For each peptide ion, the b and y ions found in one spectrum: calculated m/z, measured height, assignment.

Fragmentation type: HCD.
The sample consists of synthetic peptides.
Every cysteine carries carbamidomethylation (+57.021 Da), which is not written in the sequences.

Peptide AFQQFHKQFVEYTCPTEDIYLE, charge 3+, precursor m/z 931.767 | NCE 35
BEGIN PEAKS
148.060 : 77 y1
219.113 : 24 b2
261.145 : 100 y2
347.171 : 24 b3
424.208 : 6 y3
475.230 : 21 b4
581.793 : 11 b9 2+
622.298 : 21 b5
631.327 : 11 b10 2+
695.849 : 20 b11 2+
759.357 : 27 b6
777.380 : 22 b12 2+
827.904 : 14 b13 2+
887.452 : 29 b7
907.920 : 10 b14 2+
1015.511 : 26 b8
1129.005 : 9 b18 2+
1162.579 : 21 b9
1261.648 : 22 b10
1390.690 : 11 b11
1553.754 : 12 b12
END PEAKS

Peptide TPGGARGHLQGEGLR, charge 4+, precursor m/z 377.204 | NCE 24
BEGIN PEAKS
175.119 : 2 y1
199.108 : 2 b2
325.842 : 3 b10 3+
330.177 : 1 y6 2+
344.849 : 2 b11 3+
345.224 : 6 y3
367.688 : 4 b8 2+
386.719 : 2 y7 2+
417.562 : 2 y12 3+
424.230 : 2 b9 2+
436.569 : 27 y13 3+
468.920 : 100 y14 3+
474.267 : 2 y4
488.260 : 1 b10 2+
516.770 : 1 b11 2+
531.289 : 14 y5
625.839 : 1 y12 2+
654.350 : 6 y13 2+
659.347 : 3 y6
734.369 : 1 b8
END PEAKS

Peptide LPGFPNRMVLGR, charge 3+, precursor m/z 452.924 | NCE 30
BEGIN PEAKS
175.119 : 4 y1
211.144 : 3 b2
268.166 : 1 b3
345.224 : 2 y3
366.221 : 1 y6 2+
415.234 : 61 b4
423.242 : 1 y7 2+
444.293 : 1 y4
471.769 : 37 y8 2+
506.773 : 1 b9 2+
545.303 : 16 y9 2+
573.814 : 100 y10 2+
575.333 : 2 y5
622.340 : 64 y11 2+
END PEAKS

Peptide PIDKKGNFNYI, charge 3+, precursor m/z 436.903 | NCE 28
BEGIN PEAKS
132.102 : 90 y1
211.144 : 29 b2
291.684 : 2 b5 2+
295.165 : 19 y2
326.171 : 20 b3
377.216 : 3 b7 2+
450.751 : 14 b8 2+
454.266 : 2 b4
507.772 : 100 b9 2+
549.783 : 2 y9 2+
582.361 : 2 b5
589.304 : 68 b10 2+
606.325 : 1 y10 2+
639.382 : 1 b6
753.425 : 1 b7
900.494 : 6 b8
1014.537 : 3 b9
END PEAKS

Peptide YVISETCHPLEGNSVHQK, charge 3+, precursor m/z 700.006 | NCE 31
BEGIN PEAKS
147.113 : 2 y1
263.139 : 68 b2
275.171 : 8 y2
376.223 : 4 b3
412.230 : 14 y3
463.255 : 1 b4
511.299 : 2 y4
554.791 : 5 y10 2+
598.331 : 3 y5
623.320 : 6 y11 2+
703.336 : 5 y12 2+
712.374 : 1 y6
753.860 : 13 y13 2+
769.395 : 10 y7
818.381 : 13 y14 2+
843.893 : 1 b15 2+
853.376 : 9 b7
861.897 : 71 y15 2+
898.438 : 5 y8
918.439 : 100 y16 2+
967.973 : 9 y17 2+
1011.522 : 3 y9
1108.575 : 32 y10
1245.633 : 4 y11
END PEAKS

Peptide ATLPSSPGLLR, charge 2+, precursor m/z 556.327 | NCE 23
BEGIN PEAKS
173.092 : 4 b2
175.119 : 1 y1
278.184 : 1 y5 2+
286.176 : 3 b3
288.203 : 1 y2
321.700 : 1 y6 2+
365.216 : 1 y7 2+
383.229 : 1 b4
413.743 : 100 y8 2+
458.309 : 1 y4
470.285 : 36 y9 2+
520.809 : 1 y10 2+
555.361 : 6 y5
557.293 : 2 b6
642.393 : 3 y6
729.425 : 4 y7
824.451 : 1 b9
826.478 : 67 y8
937.535 : 1 b10
939.562 : 3 y9
END PEAKS

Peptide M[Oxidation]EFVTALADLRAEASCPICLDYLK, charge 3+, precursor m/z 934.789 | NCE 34
BEGIN PEAKS
147.113 : 26 y1
260.197 : 25 y2
277.085 : 87 b2
423.260 : 29 y3
424.154 : 100 b3
523.222 : 6 b4
538.287 : 17 y4
624.270 : 2 b5
651.371 : 12 y5
811.398 : 17 b15 2+
811.402 : 17 y6
904.955 : 29 y15 2+
924.486 : 3 y7
962.469 : 4 y16 2+
997.987 : 7 y17 2+
1021.539 : 18 y8
1054.529 : 9 y18 2+
1090.048 : 13 y19 2+
1140.572 : 33 y20 2+
1181.569 : 6 y9
1190.106 : 13 y21 2+
1263.640 : 9 b11
1339.638 : 3 y11
1468.681 : 3 y12
1539.718 : 3 y13
END PEAKS

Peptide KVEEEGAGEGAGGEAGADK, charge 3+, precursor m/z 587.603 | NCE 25
BEGIN PEAKS
147.113 : 2 y1
228.171 : 2 b2
262.140 : 4 y2
333.177 : 2 y3
336.664 : 2 b6 2+
352.664 : 7 y8 2+
357.213 : 3 b3
388.183 : 10 y9 2+
390.198 : 9 y4
400.693 : 2 b8 2+
416.693 : 15 y10 2+
461.235 : 15 y5
465.214 : 10 b9 2+
481.215 : 4 y11 2+
486.256 : 5 b4
493.725 : 26 b10 2+
509.725 : 6 y12 2+
529.243 : 10 b11 2+
557.754 : 4 b12 2+
590.278 : 7 y6
615.298 : 5 b5
647.299 : 25 y7
650.786 : 3 b14 2+
672.320 : 8 b6
686.305 : 2 b15 2+
704.321 : 100 y8
743.357 : 26 b7
775.358 : 13 y9
800.378 : 20 b8
832.380 : 36 y10
929.421 : 19 b9
986.443 : 32 b10
1057.480 : 5 b11
END PEAKS

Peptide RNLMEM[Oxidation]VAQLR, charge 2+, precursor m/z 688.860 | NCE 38
BEGIN PEAKS
175.119 : 100 y1
271.151 : 6 b2
288.203 : 10 y2
367.205 : 4 y6 2+
384.235 : 4 b3
396.181 : 5 b6 2+
416.262 : 4 y3
431.726 : 2 y7 2+
487.299 : 18 y4
515.276 : 11 b4
586.367 : 18 y5
644.318 : 36 b5
791.354 : 15 b6
862.445 : 7 y7
890.422 : 4 b7
961.459 : 8 b8
1089.518 : 3 b9
END PEAKS

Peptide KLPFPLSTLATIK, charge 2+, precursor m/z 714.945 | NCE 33
BEGIN PEAKS
147.113 : 12 y1
242.186 : 13 b2
260.197 : 5 y2
339.239 : 1 b3
361.245 : 4 y3
432.282 : 5 y4
472.295 : 47 y9 2+
486.307 : 2 b4
545.366 : 4 y5
545.829 : 11 y10 2+
585.350 : 1 b11 2+
594.355 : 18 y11 2+
646.413 : 4 y6
650.897 : 7 y12 2+
733.445 : 17 y7
846.529 : 8 y8
943.582 : 100 y9
1068.645 : 2 b10
1090.651 : 10 y10
1169.693 : 5 b11
1187.703 : 49 y11
1282.777 : 1 b12
1300.787 : 4 y12
END PEAKS

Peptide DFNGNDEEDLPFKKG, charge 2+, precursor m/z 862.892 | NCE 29
BEGIN PEAKS
204.134 : 31 y2
263.103 : 25 b2
332.229 : 24 y3
377.146 : 10 b3
434.167 : 8 b4
479.298 : 8 y4
548.210 : 4 b5
576.350 : 100 y5
589.290 : 2 y10 2+
663.237 : 6 b6
674.823 : 12 y12 2+
689.434 : 33 y6
731.844 : 40 y13 2+
804.461 : 10 y7
805.378 : 16 y14 2+
921.322 : 3 b8
933.504 : 11 y8
1036.349 : 11 b9
1062.547 : 17 y9
1149.433 : 6 b10
1177.573 : 17 y10
1291.616 : 7 y11
1348.638 : 16 y12
1462.681 : 4 y13
END PEAKS

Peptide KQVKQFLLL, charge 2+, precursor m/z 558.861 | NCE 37
BEGIN PEAKS
132.102 : 47 y1
245.186 : 100 y2
257.161 : 36 b2
306.695 : 9 b5 2+
356.229 : 98 b3
380.229 : 18 b6 2+
381.250 : 15 y6 2+
436.771 : 19 b7 2+
484.324 : 40 b4
612.383 : 34 b5
759.451 : 37 b6
761.492 : 23 y6
872.535 : 91 b7
985.619 : 12 b8
END PEAKS